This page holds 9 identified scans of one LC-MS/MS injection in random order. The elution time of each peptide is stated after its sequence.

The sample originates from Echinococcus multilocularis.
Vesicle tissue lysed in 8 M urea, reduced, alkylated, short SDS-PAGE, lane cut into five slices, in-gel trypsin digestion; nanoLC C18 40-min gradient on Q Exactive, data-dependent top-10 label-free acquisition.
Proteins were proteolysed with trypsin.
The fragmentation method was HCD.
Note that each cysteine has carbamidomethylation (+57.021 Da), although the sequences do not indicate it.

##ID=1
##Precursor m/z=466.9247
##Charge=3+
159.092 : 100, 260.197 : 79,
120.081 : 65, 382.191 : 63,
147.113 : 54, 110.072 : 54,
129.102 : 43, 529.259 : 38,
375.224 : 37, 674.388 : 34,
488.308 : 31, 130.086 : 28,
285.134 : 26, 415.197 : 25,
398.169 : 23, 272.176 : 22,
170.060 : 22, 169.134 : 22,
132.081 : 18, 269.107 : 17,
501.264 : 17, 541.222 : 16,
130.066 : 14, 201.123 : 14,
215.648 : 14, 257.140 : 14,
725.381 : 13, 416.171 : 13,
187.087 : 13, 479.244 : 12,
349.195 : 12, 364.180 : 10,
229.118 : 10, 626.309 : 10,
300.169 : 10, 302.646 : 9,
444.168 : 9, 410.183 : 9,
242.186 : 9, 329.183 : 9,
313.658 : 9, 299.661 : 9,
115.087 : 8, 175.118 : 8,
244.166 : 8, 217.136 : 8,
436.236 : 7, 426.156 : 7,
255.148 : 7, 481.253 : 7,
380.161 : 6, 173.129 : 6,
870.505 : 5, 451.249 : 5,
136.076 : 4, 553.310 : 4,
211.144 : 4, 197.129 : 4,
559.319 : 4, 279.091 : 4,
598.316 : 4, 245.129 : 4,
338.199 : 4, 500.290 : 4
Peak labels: 147.113: y1+, 260.197: y2+, 375.224: y3+, 488.308: y4+, 674.388: y5+, 870.505: y7+, 245.129: b2+, 382.191: b3+, 529.259: b4+, 626.309: b5+, 313.658: b5++, 725.381: b6+, 129.102: y1-H2O+, 130.086: y1-NH3+, 242.186: y2-H2O+, 329.183: y5-NH3++, 500.290: y8-H2O++, 364.180: b3-H2O+, 217.136: a2+, 501.264: a4+, 598.316: a5+, 169.134: internal PV-CO, 197.129: internal PV, 201.123: internal ID-CO, 229.118: internal ID, 257.140: internal HF-CO, 269.107: internal MH, 272.176: internal WI-CO, 285.134: internal HF, 300.169: internal WI, 415.197: internal WID, 481.253: internal HFPV, 110.072: H immonium, 120.081: F immonium, 159.092: W immonium
Putative IDs:
1. LMHFPVWIDLK - near certain, 99%
Retention time: 42.4 min

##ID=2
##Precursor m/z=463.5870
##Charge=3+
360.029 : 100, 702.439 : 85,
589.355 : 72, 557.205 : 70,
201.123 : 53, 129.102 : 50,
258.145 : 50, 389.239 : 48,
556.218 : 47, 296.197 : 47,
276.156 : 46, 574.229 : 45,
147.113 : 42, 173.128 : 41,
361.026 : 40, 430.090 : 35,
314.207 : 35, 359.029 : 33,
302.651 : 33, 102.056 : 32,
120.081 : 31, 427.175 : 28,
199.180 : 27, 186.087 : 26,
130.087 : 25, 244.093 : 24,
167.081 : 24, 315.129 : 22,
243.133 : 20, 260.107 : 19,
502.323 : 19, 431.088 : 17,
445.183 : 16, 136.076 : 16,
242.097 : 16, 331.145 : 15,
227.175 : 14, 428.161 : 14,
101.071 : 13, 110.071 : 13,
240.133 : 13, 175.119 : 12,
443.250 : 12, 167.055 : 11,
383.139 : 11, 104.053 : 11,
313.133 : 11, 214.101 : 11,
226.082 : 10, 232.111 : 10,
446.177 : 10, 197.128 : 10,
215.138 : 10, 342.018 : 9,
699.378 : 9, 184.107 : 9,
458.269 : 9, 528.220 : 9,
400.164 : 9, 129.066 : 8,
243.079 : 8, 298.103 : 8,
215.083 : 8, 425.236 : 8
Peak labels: 147.113: y1+, 276.156: y2+, 389.239: y3+, 502.323: y4+, 589.355: y5+, 702.439: y6+, 260.107: b2+, 331.145: b3+, 445.183: b4+, 574.229: b5+, 129.102: y1-H2O+, 130.087: y1-NH3+, 258.145: y2-H2O+, 242.097: b2-H2O+, 243.079: b2-NH3+, 313.133: b3-H2O+, 427.175: b4-H2O+, 428.161: b4-NH3+, 556.218: b5-H2O+, 557.205: b5-NH3+, 101.071: a1+, 232.111: a2+, 173.128: internal LS-CO, 186.087: internal AN, 199.180: internal IL-CO, 201.123: internal LS, 215.138: internal EI-CO, 226.082: internal NE-H2O, 227.175: internal IL, 243.133: internal EI, 244.093: internal NE, 296.197: internal ILS-H2O, 314.207: internal ILS, 315.129: internal ANE, 443.250: internal EILS, 102.056: E immonium, 104.053: M immonium
Putative IDs:
1. QMANEILSLLEK - near certain, 99%
Retention time: 45.0 min

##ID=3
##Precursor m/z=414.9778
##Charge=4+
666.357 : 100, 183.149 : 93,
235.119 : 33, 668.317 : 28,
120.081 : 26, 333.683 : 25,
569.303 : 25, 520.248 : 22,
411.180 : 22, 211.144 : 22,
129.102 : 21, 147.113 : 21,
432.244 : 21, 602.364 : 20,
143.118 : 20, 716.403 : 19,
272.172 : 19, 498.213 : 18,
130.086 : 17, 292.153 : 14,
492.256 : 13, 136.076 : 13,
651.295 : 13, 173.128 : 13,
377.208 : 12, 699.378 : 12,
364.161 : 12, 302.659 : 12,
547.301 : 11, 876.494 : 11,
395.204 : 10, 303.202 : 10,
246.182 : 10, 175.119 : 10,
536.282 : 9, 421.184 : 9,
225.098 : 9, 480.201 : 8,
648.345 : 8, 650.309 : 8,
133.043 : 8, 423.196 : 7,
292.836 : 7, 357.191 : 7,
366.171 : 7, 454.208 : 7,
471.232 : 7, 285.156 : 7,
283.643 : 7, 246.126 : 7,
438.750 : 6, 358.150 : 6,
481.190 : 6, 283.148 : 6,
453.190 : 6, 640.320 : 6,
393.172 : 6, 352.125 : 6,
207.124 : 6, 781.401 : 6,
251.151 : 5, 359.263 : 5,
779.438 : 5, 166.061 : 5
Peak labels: 147.113: y1+, 246.182: y2+, 303.202: y3+, 432.244: y4+, 569.303: y5+, 285.156: y5++, 666.357: y6+, 333.683: y6++, 779.438: y7+, 876.494: y8+, 438.750: y8++, 292.836: y8+++, 411.180: b3+, 498.213: b4+, 668.317: b6+, 781.401: b7+, 129.102: y1-H2O+, 130.086: y1-NH3+, 648.345: y6-H2O+, 393.172: b3-H2O+, 480.201: b4-H2O+, 650.309: b6-H2O+, 133.043: a1+, 246.126: a2+, 640.320: a6+, 183.149: internal LP-CO, 207.124: internal PH-CO, 211.144: internal LP, 225.098: internal HS, 235.119: internal PH, 251.151: internal LH, 364.161: internal PHE, 395.204: internal HSIG, 421.184: internal PHEG, 423.196: internal HEGV, 520.248: internal PHEGV
Putative IDs:
1. CLHSIGLPLPHEGVK - near certain, 99%
Retention time: 28.3 min

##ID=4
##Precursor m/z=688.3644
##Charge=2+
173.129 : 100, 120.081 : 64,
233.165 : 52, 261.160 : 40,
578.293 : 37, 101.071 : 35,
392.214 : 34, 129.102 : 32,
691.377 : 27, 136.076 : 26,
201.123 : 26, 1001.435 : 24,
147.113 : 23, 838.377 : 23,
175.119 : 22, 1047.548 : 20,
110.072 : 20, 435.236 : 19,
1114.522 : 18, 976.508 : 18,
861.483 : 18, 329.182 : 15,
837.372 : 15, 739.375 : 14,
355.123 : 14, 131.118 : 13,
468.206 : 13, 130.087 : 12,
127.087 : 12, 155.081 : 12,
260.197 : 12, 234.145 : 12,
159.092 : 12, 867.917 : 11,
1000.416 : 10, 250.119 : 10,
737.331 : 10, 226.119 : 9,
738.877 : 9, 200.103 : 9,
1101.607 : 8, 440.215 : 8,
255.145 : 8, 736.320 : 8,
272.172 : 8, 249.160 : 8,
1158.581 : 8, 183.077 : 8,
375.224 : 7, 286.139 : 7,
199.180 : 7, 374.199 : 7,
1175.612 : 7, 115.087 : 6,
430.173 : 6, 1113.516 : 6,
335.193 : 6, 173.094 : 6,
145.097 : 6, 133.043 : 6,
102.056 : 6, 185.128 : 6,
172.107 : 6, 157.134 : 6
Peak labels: 147.113: y1+, 234.145: y2+, 335.193: y3+, 392.214: y4+, 578.293: y5+, 691.377: y6+, 861.483: y8+, 976.508: y9+, 1047.548: y10+, 1175.612: y11+, 201.123: b2+, 329.182: b3+, 129.102: y1-H2O+, 130.087: y1-NH3+, 374.199: y4-H2O+, 1158.581: y11-NH3+, 173.129: a2+, 286.139: internal DGL, 101.071: Q immonium, 159.092: W immonium
Putative IDs:
1. SIQADGLLWGTSK - near certain, 99%
Retention time: 34.0 min

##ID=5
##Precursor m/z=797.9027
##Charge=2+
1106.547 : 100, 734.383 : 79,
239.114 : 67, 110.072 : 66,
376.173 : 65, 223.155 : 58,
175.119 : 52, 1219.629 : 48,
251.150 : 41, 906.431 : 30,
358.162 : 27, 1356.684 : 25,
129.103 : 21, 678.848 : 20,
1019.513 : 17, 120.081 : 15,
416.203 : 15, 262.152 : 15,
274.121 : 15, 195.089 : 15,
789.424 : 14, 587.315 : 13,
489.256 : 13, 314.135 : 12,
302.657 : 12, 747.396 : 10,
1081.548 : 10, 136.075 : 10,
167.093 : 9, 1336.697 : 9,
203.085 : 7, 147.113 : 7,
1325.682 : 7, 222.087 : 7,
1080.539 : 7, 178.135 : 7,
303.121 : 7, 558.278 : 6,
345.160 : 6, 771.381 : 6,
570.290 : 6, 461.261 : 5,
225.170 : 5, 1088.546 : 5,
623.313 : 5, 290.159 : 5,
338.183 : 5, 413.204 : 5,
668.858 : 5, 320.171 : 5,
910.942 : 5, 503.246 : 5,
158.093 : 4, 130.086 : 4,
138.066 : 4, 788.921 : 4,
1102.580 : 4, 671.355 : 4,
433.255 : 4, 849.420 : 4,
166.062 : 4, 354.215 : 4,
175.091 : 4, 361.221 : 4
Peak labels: 175.119: y1+, 587.315: y5+, 734.383: y6+, 906.431: y8+, 1019.513: y9+, 1106.547: y10+, 1219.629: y11+, 1356.684: y12+, 678.848: y12++, 239.114: b2+, 376.173: b3+, 489.256: b4+, 158.093: y1-NH3+, 570.290: y5-NH3+, 416.203: y7-H2O++, 1088.546: y10-H2O+, 358.162: b3-H2O+, 558.278: b5-H2O+, 671.355: b6-H2O+, 461.261: a4+, 223.155: internal HI-CO, 251.150: internal HI, 320.171: internal HIS-H2O, 338.183: internal HIS, 413.204: internal PSID, 110.072: H immonium, 120.081: F immonium
Putative IDs:
1. THHISIGDFPSIDR - near certain, 99%
Retention time: 29.2 min

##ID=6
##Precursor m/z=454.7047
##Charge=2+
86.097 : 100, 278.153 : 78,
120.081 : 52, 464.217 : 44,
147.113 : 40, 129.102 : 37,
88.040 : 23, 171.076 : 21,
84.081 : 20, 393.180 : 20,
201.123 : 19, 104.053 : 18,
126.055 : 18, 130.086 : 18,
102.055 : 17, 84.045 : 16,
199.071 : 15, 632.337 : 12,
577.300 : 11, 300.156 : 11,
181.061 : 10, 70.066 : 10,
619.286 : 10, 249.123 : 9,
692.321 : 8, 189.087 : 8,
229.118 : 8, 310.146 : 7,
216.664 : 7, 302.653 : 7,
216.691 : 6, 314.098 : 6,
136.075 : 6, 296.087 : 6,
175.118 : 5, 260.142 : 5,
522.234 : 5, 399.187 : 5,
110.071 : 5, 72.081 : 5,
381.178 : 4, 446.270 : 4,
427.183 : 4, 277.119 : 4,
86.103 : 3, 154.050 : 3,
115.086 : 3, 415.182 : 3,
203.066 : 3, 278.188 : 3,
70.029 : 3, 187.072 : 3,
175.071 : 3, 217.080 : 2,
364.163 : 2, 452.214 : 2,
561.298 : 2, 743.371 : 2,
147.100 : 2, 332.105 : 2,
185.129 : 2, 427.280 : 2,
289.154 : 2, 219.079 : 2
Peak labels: 147.113: y1+, 278.153: y2+, 393.180: y3+, 464.217: y4+, 577.300: y5+, 289.154: y5++, 692.321: y6+, 217.080: b2+, 332.105: b3+, 129.102: y1-H2O+, 130.086: y1-NH3+, 260.142: y2-H2O+, 381.178: y7-H2O++, 199.071: b2-H2O+, 314.098: b3-H2O+, 427.183: b4-H2O+, 102.055: a1+, 189.087: a2+, 175.071: internal SD-CO, 185.129: internal LA, 187.072: internal AD, 201.123: internal DL-CO, 203.066: internal SD, 229.118: internal DL, 300.156: internal DLA, 415.182: internal DLAD, 84.045: E-H2O immonium, 84.081: K-NH3 immonium, 86.097: L/I immonium, 88.040: D immonium, 104.053: M immonium
Putative IDs:
1. ESDLADMK - near certain, 99%
Retention time: 18.1 min

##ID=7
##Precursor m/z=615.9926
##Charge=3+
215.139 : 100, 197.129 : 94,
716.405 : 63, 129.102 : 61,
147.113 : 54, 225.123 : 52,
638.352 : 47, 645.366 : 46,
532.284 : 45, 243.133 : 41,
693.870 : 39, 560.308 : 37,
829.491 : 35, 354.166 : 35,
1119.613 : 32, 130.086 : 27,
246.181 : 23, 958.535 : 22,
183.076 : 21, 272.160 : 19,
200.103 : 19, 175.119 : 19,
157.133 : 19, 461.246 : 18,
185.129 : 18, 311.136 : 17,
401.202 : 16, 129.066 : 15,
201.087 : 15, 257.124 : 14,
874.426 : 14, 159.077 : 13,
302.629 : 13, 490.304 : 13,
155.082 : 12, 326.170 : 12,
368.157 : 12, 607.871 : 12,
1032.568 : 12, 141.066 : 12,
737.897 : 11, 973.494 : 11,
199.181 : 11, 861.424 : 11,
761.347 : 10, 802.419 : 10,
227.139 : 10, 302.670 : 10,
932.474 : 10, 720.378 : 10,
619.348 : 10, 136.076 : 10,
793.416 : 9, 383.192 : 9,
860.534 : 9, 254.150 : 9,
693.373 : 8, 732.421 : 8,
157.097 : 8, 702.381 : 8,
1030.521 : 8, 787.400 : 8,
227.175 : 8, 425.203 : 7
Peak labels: 147.113: y1+, 246.181: y2+, 490.304: y4+, 619.348: y5+, 860.534: y7+, 1032.568: y9+, 1119.613: y10+, 560.308: y10++, 638.352: y12++, 702.381: y13++, 737.897: y14++, 802.419: y15++, 243.133: b2+, 129.102: y1-H2O+, 130.086: y1-NH3+, 958.535: y8-NH3+, 693.373: y13-H2O++, 693.870: y13-NH3++, 793.416: y15-H2O++, 225.123: b2-H2O+, 354.166: b3-H2O+, 425.203: b4-H2O+, 215.139: a2+, 157.097: internal GV, 183.076: internal EA-H2O, 200.103: internal AQ, 201.087: internal EA, 257.124: internal AQG
Putative IDs:
1. ELEAQGVSGDKLEMLVK - near certain, 99%
Retention time: 32.7 min

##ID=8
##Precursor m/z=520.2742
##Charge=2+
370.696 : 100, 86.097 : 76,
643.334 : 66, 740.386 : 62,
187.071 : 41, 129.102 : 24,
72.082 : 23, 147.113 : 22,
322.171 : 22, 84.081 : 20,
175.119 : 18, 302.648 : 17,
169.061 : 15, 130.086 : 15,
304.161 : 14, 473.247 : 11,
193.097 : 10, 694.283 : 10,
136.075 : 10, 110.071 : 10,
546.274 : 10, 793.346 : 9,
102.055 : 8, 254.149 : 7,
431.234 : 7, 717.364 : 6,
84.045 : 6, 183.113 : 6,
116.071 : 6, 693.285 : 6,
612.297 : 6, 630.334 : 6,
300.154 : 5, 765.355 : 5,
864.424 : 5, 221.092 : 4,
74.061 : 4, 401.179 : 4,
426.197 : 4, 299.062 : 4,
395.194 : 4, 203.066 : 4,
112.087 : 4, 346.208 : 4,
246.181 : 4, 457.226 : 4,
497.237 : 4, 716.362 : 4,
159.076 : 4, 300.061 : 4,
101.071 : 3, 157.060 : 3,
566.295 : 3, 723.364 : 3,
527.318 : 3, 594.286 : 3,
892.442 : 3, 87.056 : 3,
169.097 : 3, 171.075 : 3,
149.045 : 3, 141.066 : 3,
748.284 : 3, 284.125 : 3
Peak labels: 147.113: y1+, 346.208: y3+, 546.274: y5+, 643.334: y6+, 322.171: y6++, 740.386: y7+, 370.696: y7++, 187.071: b2+, 300.154: b3+, 129.102: y1-H2O+, 130.086: y1-NH3+, 723.364: y7-NH3+, 169.061: b2-H2O+, 102.055: a1+, 159.076: a2+, 169.097: internal PA, 426.197: internal PAEQ, 594.286: internal PPAEQA, 84.045: E-H2O immonium, 84.081: K-NH3 immonium, 86.097: L/I immonium, 101.071: Q immonium
Putative IDs:
1. EGLPPAEQAK - near certain, 98%
Retention time: 16.6 min

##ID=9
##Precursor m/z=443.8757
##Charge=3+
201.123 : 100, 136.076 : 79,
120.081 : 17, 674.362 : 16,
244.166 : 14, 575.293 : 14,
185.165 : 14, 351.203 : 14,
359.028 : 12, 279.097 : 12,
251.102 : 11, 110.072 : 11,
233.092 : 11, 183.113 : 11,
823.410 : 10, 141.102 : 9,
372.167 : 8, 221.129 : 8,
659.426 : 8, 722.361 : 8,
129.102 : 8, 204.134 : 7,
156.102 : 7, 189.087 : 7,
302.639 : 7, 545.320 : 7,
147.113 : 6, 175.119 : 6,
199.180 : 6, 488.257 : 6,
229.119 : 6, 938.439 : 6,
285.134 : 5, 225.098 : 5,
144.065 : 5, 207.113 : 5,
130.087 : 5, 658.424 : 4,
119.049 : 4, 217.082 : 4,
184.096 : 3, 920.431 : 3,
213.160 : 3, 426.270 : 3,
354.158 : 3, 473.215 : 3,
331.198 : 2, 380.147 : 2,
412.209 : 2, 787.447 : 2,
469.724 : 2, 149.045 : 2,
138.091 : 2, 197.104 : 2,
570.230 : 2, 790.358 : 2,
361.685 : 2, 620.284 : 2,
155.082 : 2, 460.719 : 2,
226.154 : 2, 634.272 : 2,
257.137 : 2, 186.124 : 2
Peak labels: 147.113: y1+, 204.134: y2+, 351.203: y3+, 488.257: y4+, 575.293: y5+, 722.361: y6+, 361.685: y6++, 823.410: y7+, 412.209: y7++, 938.439: y8+, 469.724: y8++, 229.119: b2+, 129.102: y1-H2O+, 130.087: y1-NH3+, 186.124: y2-H2O+, 920.431: y8-H2O+, 460.719: y8-H2O++, 201.123: a2+, 189.087: internal DT-CO, 197.104: internal SH-CO, 217.082: internal DT, 225.098: internal SH, 251.102: internal YD-CO, 279.097: internal YD, 285.134: internal HF, 354.158: internal FSH-H2O, 372.167: internal FSH, 380.147: internal YDT, 473.215: internal TFSH, 110.072: H immonium, 120.081: F immonium, 136.076: Y immonium
Putative IDs:
1. DLYDTFSHFGK - near certain, 99%
Retention time: 35.6 min